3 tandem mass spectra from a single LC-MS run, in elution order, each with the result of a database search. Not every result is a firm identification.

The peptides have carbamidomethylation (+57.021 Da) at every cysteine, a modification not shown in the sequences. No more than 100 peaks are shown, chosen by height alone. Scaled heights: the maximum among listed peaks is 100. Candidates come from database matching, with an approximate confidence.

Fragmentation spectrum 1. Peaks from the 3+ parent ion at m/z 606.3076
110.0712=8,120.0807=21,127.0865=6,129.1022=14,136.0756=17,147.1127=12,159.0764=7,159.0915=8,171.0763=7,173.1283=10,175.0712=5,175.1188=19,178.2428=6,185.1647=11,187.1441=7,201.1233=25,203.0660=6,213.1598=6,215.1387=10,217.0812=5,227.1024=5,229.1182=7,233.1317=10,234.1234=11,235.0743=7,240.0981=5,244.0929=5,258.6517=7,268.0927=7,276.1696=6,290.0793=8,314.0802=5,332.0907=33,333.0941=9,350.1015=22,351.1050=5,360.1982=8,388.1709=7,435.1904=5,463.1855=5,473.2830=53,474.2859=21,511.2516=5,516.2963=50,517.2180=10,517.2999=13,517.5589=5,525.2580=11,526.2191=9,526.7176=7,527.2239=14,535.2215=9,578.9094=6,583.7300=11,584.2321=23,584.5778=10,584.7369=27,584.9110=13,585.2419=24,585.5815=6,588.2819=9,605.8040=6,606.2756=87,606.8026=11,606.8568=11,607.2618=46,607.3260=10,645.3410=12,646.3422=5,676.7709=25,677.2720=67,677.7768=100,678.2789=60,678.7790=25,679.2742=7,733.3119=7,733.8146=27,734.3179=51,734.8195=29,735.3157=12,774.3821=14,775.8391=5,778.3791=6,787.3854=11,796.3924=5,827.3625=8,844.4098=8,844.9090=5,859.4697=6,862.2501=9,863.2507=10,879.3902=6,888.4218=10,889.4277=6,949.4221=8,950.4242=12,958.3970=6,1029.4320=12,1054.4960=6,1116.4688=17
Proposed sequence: LVDK(+43.01)STELNEEPLMR - 40% / other - 60%
Matched peaks: 175.1188 -> y1+, 185.1647 -> a2+, 213.1598 -> b2+, 258.6517 -> y4++, 516.2963 -> y4+, 517.2999 -> y4+ iso1, 645.3410 -> y5+, 646.3422 -> y5+ iso1, 774.3821 -> y6+, 888.4218 -> y7+, 889.4277 -> y7+ iso1

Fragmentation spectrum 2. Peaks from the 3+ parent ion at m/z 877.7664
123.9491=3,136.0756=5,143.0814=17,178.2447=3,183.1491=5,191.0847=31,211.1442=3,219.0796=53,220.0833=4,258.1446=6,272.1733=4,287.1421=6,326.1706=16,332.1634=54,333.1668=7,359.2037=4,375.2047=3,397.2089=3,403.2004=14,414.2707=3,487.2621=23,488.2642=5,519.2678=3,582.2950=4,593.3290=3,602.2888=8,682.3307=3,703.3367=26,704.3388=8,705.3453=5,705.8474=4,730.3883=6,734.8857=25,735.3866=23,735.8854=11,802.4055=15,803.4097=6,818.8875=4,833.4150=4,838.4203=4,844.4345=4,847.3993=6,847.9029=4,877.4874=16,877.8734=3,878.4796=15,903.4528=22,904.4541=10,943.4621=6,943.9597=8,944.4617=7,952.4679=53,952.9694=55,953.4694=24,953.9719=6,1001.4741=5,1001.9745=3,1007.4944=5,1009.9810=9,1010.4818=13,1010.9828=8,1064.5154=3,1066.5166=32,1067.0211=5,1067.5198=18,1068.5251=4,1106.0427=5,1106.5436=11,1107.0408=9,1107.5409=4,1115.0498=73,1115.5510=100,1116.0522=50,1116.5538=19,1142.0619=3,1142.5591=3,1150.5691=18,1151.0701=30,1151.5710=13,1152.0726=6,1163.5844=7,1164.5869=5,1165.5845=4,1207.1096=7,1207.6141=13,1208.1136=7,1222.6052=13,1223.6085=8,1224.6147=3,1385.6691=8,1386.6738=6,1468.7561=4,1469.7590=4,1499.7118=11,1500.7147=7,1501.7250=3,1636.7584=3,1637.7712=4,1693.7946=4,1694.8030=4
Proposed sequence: SMLAPLDPLGHNYGVYTVTDQSPR - 99%
Matched peaks: 136.0756 -> imm Y, 183.1491 -> internal-PL-CO, 191.0847 -> a2+, 211.1442 -> internal-PL, 219.0796 -> b2+, 220.0833 -> b2+ iso1, 272.1733 -> y2+, 326.1706 -> internal-PLD, 332.1634 -> b3+, 333.1668 -> b3+ iso1, 359.2037 -> y3+, 375.2047 -> a4+, 397.2089 -> internal-APLD, 403.2004 -> b4+, 487.2621 -> y4+, 488.2642 -> y4+ iso1, 519.2678 -> internal-PLGHN, 593.3290 -> internal-PLDPLG, 602.2888 -> y5+, 682.3307 -> internal-PLGHNY, 703.3367 -> y6+, 704.3388 -> y6+ iso1, 705.3453 -> y6+ iso2, 802.4055 -> y7+, 803.4097 -> y7+ iso1, 818.8875 -> y14++, 847.3993 -> y15++, 847.9029 -> y15++ iso1, 903.4528 -> y8+, 904.4541 -> y8+ iso1, 943.4621 -> y17-H2O++, 943.9597 -> y17-NH3++, 944.4617 -> y17-NH3++ iso1, 952.4679 -> y17++, 952.9694 -> y17++ iso1, 953.4694 -> y17++ iso2, 953.9719 -> y17++ iso3, 1001.4741 -> y18-NH3++, 1001.9745 -> y18-NH3++ iso1, 1009.9810 -> y18++, 1010.4818 -> y18++ iso1, 1010.9828 -> y18++ iso2, 1064.5154 -> b20-NH3++, 1066.5166 -> y9+, 1067.5198 -> y9+ iso1, 1068.5251 -> y9+ iso2, 1106.0427 -> y20-H2O++, 1106.5436 -> y20-NH3++, 1107.0408 -> y20-NH3++ iso1, 1107.5409 -> y20-NH3++ iso2, 1115.0498 -> y20++, 1115.5510 -> y20++ iso1, 1116.0522 -> y20++ iso2, 1116.5538 -> y20++ iso3, 1142.0619 -> y21-NH3++, 1142.5591 -> y21-NH3++ iso1, 1150.5691 -> y21++, 1151.0701 -> y21++ iso1, 1151.5710 -> y21++ iso2, 1152.0726 -> y21++ iso3, 1207.1096 -> y22++, 1207.6141 -> y22++ iso1, 1208.1136 -> y22++ iso2, 1222.6052 -> y11+, 1223.6085 -> y11+ iso1, 1224.6147 -> y11+ iso2, 1385.6691 -> y12+, 1386.6738 -> y12+ iso1, 1499.7118 -> y13+, 1500.7147 -> y13+ iso1, 1501.7250 -> y13+ iso2, 1636.7584 -> y14+, 1637.7712 -> y14+ iso1, 1693.7946 -> y15+, 1694.8030 -> y15+ iso1

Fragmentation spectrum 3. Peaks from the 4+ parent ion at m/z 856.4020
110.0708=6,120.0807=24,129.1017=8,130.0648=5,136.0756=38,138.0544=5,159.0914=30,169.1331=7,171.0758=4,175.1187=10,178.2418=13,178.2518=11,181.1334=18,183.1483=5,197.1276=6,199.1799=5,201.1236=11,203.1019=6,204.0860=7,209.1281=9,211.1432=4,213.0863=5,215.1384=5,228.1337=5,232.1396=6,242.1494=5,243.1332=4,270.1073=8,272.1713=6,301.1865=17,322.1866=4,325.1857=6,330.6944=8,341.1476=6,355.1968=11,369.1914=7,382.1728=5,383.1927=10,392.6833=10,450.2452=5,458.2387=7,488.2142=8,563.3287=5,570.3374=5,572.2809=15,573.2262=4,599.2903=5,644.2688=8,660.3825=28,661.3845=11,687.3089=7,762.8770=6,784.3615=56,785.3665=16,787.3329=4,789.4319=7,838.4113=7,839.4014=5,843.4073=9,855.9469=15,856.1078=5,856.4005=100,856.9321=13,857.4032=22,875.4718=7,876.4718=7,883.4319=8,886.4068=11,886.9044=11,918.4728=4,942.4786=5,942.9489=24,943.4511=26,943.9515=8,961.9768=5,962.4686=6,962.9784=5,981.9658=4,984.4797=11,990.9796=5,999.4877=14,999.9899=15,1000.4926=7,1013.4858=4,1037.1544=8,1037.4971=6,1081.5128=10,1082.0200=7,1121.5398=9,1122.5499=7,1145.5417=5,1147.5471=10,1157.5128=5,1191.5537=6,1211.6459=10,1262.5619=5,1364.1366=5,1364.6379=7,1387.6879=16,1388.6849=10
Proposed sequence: ISWAPFQDTSEYIISCHPVGTDEEPLQFR - 99%
Matched peaks: 110.0708 -> imm H, 120.0807 -> imm F, 136.0756 -> imm Y, 159.0914 -> imm W, 175.1187 -> y1+, 201.1236 -> b2+, 322.1866 -> y2+, 330.6944 -> y5++, 355.1968 -> internal-PVGT, 369.1914 -> b3-H2O+, 450.2452 -> y3+, 458.2387 -> b4+, 488.2142 -> internal-PFQD, 563.3287 -> y4+, 660.3825 -> y5+, 661.3845 -> y5+ iso1, 762.8770 -> y13++, 789.4319 -> y6+, 856.4005 -> prec++++, 886.4068 -> y15++, 886.9044 -> y15++ iso1, 918.4728 -> y7+, 942.9489 -> y16++, 943.4511 -> y16++ iso1, 943.9515 -> y16++ iso2, 990.9796 -> y17-NH3++, 999.4877 -> y17++, 999.9899 -> y17++ iso1, 1000.4926 -> y17++ iso2, 1145.5417 -> y19++, 1191.5537 -> y10+, 1262.5619 -> b11+, 1387.6879 -> y12+, 1388.6849 -> y12+ iso1

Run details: The origin of the sample is Homo sapiens. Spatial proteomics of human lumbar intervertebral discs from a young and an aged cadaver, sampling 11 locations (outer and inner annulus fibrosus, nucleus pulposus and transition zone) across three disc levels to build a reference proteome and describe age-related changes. Experimental condition: material: intervertebral disc; extract: 4M guanidine hydrochloride extract, tryptic peptides; fraction: high pH reversed-phase fraction 2. Proteins were digested with trypsin. Acquisition: HCD on Orbitrap Fusion Lumos.